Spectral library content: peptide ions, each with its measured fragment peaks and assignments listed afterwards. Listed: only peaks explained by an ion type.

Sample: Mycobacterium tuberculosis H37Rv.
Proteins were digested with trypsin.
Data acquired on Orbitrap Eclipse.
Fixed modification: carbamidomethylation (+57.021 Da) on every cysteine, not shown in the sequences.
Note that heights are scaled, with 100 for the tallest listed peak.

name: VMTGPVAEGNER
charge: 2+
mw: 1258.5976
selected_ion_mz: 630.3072
mass_to_charge: [1029.497, 871.429, 928.451, 675.307, 203.121, 436.219, 604.271, 475.227, 231.117, 774.379, 169.133, 175.118, 621.303, 571.768, 300.155, 506.738, 256.130, 197.129, 254.152, 371.178, 238.118]
rel: [100, 76, 71, 71, 60, 48, 29, 29, 26, 17, 16, 11, 11, 10, 10, 7, 7, 7, 6, 5, 5]
annotation: ["y10", "y8", "y9", "y6", "a2", "y8 2+", "y5", "y4", "b2", "y7", "internal PV-CO", "y1", "prec-H2O 2+", "y11-H2O 2+", "internal VAE", "y10-NH3 2+", "internal TGP", "internal PV", "internal GPV", "b4-H2O", "internal TGP-H2O"]
How sure: very strong, 99%